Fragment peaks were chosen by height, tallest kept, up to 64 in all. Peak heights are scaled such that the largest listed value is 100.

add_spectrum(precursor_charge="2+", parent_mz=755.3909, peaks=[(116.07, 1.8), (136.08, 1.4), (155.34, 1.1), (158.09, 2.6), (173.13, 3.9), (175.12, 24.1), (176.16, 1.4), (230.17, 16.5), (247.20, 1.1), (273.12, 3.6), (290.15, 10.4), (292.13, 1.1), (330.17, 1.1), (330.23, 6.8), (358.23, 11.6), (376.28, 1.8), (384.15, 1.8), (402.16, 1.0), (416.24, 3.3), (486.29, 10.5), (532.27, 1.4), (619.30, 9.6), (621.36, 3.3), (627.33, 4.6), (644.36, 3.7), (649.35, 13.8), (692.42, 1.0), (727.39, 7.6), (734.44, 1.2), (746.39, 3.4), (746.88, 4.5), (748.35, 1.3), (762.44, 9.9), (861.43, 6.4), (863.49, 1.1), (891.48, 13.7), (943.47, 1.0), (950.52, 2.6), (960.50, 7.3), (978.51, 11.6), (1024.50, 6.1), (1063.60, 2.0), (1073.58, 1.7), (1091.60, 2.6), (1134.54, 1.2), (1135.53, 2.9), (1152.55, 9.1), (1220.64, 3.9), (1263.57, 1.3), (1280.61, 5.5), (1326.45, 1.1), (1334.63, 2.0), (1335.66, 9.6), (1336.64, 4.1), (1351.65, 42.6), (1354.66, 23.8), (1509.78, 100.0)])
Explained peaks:
ion	m/z
prec	1509.78
y1	175.12
tag ion	230.17
b3	649.35
b5	891.48
b6	978.51
b1	358.23
b2	486.29
y2	290.15
b4	762.44
y5	619.30
b9	1335.66
y9	1152.55
b6-H2O	960.50
a1	330.23
y7	861.43
y8	1024.50
prec-NH3²⁺	746.88
b8	1220.64
y2-NH3	273.12
prec-H2O²⁺	746.39
a3	621.36
y9-NH3	1135.53
y1-NH3	158.09
b7	1091.60
a6	950.52
a7	1063.60
b7-H2O	1073.58
immonium Y	136.08
y4	532.27
y6	748.35
y9-H2O	1134.54
a4	734.44
a5	863.49
internal-QY	292.13
internal-LQ[Deamidated]S	330.17
y3-NH3	402.16
Best candidate: [TMT6plex]-QQYLQ[Deamidated]SIEDR
ID confidence: 99%
Close rivals: -
Modified residues: a TMT 6/10/11-plex tag on the N-terminus and deamidation on Q5; Chemical formula: C62[13C]4H105N16[15N]O23; Share of listed intensity explained: 74%; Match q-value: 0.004; Protein: Succinate dehydrogenase [ubiquinone] iron-sulfur subunit, mitochondrial (Sdhb, Q9CQA3); Taxon: Mus musculus; Observed mass: 1508.767 Da; Residues whose order the peaks leave open: none

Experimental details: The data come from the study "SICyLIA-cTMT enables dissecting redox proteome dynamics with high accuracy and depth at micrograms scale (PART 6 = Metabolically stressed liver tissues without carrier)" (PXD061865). This one is from Mus musculus. The sample: strain: C57BL/6J background; material: liver; tmt channels: wild type and ob/ob mouse livers. Proteolytic enzyme: trypsin. Measured on Orbitrap Fusion Lumos. Fragment peaks have been charge-reduced to 1+ wherever their charge could be determined.